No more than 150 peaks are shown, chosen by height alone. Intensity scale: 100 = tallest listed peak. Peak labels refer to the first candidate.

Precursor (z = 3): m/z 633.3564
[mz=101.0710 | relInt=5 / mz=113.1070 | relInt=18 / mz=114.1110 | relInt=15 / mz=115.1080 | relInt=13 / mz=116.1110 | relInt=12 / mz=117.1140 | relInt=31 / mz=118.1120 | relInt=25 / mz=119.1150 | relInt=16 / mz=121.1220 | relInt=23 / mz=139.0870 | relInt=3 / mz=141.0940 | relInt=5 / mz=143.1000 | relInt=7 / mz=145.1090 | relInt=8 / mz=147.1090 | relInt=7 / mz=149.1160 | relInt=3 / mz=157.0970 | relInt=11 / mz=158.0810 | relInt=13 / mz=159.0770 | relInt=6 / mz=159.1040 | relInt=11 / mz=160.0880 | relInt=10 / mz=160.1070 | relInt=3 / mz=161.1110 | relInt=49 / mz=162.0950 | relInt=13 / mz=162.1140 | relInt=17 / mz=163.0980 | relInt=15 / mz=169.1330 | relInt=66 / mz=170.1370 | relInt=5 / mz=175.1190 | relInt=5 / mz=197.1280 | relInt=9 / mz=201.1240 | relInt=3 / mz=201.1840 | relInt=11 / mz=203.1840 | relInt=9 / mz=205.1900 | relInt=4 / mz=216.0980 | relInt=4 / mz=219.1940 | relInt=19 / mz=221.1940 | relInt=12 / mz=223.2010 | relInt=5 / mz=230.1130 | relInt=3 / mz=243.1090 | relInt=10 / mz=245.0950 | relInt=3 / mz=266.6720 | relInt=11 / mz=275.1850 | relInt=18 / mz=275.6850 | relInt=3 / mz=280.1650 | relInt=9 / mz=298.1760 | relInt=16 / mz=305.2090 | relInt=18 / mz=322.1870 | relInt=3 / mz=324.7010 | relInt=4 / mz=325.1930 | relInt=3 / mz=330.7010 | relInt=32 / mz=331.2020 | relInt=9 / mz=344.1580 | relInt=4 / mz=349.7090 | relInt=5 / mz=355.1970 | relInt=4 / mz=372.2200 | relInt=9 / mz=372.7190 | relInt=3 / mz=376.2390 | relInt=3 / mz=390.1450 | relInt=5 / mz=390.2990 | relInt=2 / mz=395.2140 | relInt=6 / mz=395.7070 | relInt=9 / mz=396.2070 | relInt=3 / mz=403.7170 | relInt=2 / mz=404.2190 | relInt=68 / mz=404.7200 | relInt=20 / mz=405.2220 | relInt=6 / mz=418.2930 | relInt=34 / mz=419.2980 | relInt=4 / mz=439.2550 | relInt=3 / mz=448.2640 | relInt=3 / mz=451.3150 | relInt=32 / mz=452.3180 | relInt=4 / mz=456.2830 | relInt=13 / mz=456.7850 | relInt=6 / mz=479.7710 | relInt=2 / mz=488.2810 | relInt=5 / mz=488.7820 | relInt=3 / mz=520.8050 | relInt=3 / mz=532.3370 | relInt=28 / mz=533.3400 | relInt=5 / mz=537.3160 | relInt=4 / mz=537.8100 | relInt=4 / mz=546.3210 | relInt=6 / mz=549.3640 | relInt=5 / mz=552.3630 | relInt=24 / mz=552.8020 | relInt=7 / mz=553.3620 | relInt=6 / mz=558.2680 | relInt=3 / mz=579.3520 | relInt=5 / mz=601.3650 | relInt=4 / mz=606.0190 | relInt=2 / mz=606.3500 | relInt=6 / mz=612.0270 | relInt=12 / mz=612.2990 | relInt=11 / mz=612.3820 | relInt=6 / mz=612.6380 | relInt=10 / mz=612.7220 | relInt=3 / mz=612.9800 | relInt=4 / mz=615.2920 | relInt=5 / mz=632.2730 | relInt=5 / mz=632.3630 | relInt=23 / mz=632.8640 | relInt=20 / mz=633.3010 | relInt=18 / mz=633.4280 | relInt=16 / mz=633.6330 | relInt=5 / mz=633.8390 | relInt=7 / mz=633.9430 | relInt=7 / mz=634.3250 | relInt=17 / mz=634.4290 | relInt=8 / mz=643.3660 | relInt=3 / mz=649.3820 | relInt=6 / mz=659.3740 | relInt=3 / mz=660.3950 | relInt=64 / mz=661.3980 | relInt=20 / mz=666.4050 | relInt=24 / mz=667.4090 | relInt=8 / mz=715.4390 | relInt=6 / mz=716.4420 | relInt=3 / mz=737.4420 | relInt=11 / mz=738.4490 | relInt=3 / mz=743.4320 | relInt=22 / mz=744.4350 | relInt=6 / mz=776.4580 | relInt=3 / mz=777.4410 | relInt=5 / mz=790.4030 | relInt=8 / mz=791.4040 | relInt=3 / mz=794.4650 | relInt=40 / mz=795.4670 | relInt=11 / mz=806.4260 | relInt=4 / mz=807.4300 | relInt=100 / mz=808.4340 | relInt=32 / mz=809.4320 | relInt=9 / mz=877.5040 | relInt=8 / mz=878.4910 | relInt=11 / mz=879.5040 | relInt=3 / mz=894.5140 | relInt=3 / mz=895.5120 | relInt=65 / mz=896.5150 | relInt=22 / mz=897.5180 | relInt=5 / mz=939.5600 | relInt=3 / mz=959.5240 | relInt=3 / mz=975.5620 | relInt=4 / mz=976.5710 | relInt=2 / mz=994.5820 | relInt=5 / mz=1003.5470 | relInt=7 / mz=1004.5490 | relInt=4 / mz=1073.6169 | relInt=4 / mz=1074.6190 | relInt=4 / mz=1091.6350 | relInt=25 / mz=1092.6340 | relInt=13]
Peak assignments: 451.32 is y1+ | 552.36 is y2+ | 666.41 is y3+ | 737.44 is y4+ | 794.47 is y5+ | 895.51 is y6+ | 448.26 is y6++ | 994.58 is y7+ | 1091.64 is y8+ | 546.32 is y8++ | 418.29 is b1+ | 532.34 is b2+ | 660.40 is b3+ | 807.43 is b4+ | 1003.55 is b6+ | 649.38 is y3-NH3+ | 324.70 is y3-H2O++ | 325.19 is y3-NH3++ | 776.46 is y5-H2O+ | 777.44 is y5-NH3+ | 877.50 is y6-H2O+ | 878.49 is y6-NH3+ | 439.26 is y6-H2O++ | 1073.62 is y8-H2O+ | 537.32 is y8-H2O++ | 537.81 is y8-NH3++ | 643.37 is b3-NH3+ | 743.43 is b4-CH4SO+ | 790.40 is b4-NH3+ | 390.30 is a1+ | 975.56 is a6+ | 612.03 is prec-CH4SO+++ | 159.08 is int(TG) | 169.13 is int(PV-CO) | 197.13 is int(PV) | 201.12 is int(VT) | 216.10 is int(NT) | 230.11 is int(TGA) | 243.11 is int(NQ) | 245.10 is int(M[+15.9949]P) | 280.17 is int(PVT-H2O) | 298.18 is int(PVT) | 355.20 is int(PVTG) | 390.15 is int(NQM[+15.9949]) | 101.07 is imm. Q | 305.21 is intact tag | 113.11 is reporter ion | 114.11 is reporter ion | 115.11 is reporter ion | 116.11 is reporter ion | 117.11 is reporter ion | 118.11 is reporter ion | 119.12 is reporter ion | 121.12 is reporter ion | 170.14 is int(PV-CO) isotope | 419.30 is b1+ isotope | 452.32 is y1+ isotope | 533.34 is b2+ isotope | 553.36 is y2+ isotope | 661.40 is b3+ isotope | 667.41 is y3+ isotope | 738.45 is y4+ isotope | 744.44 is b4-CH4SO+ isotope | 791.40 is b4-NH3+ isotope | 795.47 is y5+ isotope | 808.43 is b4+ isotope | 809.43 is b4+ 2nd isotope | 896.52 is y6+ isotope | 897.52 is y6+ 2nd isotope | 976.57 is a6+ isotope | 1004.55 is b6+ isotope | 1074.62 is y8-H2O+ isotope | 1092.63 is y8+ isotope
Match: [+304.2054]-LNQM[+15.9949]PVTGANTK[+304.2054]
Chance of being right: 0.99
Modifications: an iTRAQ 8-plex tag on the N-terminus, oxidation on M4 and an iTRAQ 8-plex tag on K12; Theoretical neutral mass: 1897.0553 Da; Share of listed intensity explained: 60%; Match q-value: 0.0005

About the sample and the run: Sample origin: Phaeodactylum tricornutum. The sample: material: cells. The digest was prepared with trypsin. Instrument: LTQ Orbitrap Velos.